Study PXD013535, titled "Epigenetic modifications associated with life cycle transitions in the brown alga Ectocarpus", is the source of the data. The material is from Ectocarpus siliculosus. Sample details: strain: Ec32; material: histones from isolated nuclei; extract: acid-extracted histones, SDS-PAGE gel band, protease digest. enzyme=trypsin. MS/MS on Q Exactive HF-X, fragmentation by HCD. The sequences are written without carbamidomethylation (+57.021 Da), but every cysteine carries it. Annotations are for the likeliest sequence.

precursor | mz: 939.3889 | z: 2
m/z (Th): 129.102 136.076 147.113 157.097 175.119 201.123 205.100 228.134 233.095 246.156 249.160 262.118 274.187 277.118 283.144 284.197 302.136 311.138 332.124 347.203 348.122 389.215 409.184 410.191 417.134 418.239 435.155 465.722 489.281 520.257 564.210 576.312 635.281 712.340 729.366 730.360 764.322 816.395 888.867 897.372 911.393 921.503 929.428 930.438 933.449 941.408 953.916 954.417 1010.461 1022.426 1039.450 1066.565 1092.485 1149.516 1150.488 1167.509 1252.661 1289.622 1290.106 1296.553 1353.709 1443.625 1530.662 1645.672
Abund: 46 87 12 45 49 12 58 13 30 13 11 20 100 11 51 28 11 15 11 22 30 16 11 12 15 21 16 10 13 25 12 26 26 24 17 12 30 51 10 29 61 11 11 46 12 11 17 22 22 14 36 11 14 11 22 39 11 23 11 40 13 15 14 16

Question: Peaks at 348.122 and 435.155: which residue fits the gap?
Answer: The interval measures 87.033 and matches serine (S), residue mass 87.032.

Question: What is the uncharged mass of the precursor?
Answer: 1876.763 Da, where the mass equals 2 times (m/z − 1.00728).

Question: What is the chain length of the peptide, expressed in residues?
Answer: 15 amino acid residues.

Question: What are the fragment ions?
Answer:
175.119  y1 +R
274.187  y2 +V
389.215  y3 +D
520.257  y4 +M
635.281  y5 +D
764.322  y6 +E
911.393  y7 +F
1039.450  y8 +Q
1167.509  y9 +Q
1296.553  y10 +E
1443.625  y11 +F
1530.662  y12 +S
1645.672  y13 +D
888.867  y14++ +M
233.095  b2 +TM
348.122  b3 +D
435.155  b4 +S
1022.426  y8-NH3
1150.488  y9-NH3
564.210  b5-H2O
205.100  a2
277.118  internal FE

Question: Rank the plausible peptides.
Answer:
1. TMDSFEQQFEDMDVR, 99%

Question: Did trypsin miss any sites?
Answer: No missed sites.

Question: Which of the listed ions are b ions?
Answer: b2, b3 and b4.

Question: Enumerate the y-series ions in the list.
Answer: y1, y2, y3, y4, y5, y6, y7, y8, y9, y10, y11, y12, y13 and y14.

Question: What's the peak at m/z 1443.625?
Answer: That's y11 at m/z 1443.625, in other words the last 11 residues (FEQQFEDMDVR), charge 1+.